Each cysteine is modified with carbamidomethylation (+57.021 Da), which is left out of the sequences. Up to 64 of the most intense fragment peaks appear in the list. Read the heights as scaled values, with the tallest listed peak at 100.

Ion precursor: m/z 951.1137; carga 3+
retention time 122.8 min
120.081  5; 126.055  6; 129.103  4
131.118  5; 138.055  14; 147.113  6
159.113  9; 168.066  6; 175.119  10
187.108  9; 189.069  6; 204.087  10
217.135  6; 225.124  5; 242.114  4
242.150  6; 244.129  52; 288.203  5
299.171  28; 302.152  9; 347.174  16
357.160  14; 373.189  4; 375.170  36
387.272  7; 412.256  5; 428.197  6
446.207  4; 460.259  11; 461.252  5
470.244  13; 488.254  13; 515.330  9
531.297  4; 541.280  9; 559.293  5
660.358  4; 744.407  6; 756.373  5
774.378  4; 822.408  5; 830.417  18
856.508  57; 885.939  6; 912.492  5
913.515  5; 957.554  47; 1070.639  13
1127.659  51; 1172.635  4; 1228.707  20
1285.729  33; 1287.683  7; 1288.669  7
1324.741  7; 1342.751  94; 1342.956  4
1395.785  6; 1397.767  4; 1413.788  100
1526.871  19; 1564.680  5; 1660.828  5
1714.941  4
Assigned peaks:
120.08,imm(F)
129.10,y1-H2O+
147.11,y1+
461.25,y3+
744.41,b6+
912.49,b8-H2O+
1172.64,b10+
1564.68,y12+
Peptide candidates:
1) IRDYPVVSIEDPFDQDDWEAWQK (confidence 0.55)
2) none of these (confidence 0.45)
Measured neutral mass: 2850.319 Da

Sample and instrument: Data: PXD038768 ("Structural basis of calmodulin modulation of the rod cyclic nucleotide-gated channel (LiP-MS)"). Organism: Bos taurus. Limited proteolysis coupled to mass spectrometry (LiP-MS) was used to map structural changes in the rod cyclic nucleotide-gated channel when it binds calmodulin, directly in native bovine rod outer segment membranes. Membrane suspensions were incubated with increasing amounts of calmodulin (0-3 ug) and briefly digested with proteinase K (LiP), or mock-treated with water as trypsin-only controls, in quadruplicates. Experimental condition: material: rod outer segment membranes. Enzyme used for proteolysis: trypsin. Note that the data were acquired on Orbitrap Exploris 480 with HCD fragmentation.